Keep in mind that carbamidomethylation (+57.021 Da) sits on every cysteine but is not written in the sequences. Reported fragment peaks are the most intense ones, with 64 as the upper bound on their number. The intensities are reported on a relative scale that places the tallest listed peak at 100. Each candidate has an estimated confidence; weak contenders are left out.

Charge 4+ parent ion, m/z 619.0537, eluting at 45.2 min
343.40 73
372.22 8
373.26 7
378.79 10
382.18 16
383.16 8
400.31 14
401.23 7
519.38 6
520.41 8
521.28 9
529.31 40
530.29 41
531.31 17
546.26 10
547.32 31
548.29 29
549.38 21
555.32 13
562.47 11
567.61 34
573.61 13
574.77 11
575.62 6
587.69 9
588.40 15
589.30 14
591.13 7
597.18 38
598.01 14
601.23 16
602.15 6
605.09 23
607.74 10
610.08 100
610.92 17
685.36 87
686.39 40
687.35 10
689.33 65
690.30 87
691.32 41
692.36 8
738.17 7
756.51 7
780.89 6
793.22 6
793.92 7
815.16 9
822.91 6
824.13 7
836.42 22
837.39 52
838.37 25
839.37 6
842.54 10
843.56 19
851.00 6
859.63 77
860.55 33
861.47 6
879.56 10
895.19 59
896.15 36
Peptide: NFYMNKDFRDEVSAAPNQQAK
Certainty: good
Mods: none
Precursor error: +14.7 ppm
Matched intensity: 29%
Bonds covered: 4 of 20
Order taken from the database: N1-S13, N17-K21
Explained peaks: 343.40 -> y6(2+) | 378.79 -> y7(2+) | 573.61 -> b14(3+) | 588.40 -> y5 | 597.18 -> b15(3+) | 685.36 -> y6 | 686.39 -> y6 iso1 | 756.51 -> y7 | 824.13 -> b13(2+) | 859.63 -> b14(2+) | 895.19 -> b15(2+)

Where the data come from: Sample conditions: organism: Azotobacter chroococcum; strain: NCIMB 8003; material: cells. Digest: trypsin. Peptides were fragmented with CID and the spectra were recorded on Orbitrap Fusion. The fragment scans are low resolution (about ±0.5 m/z).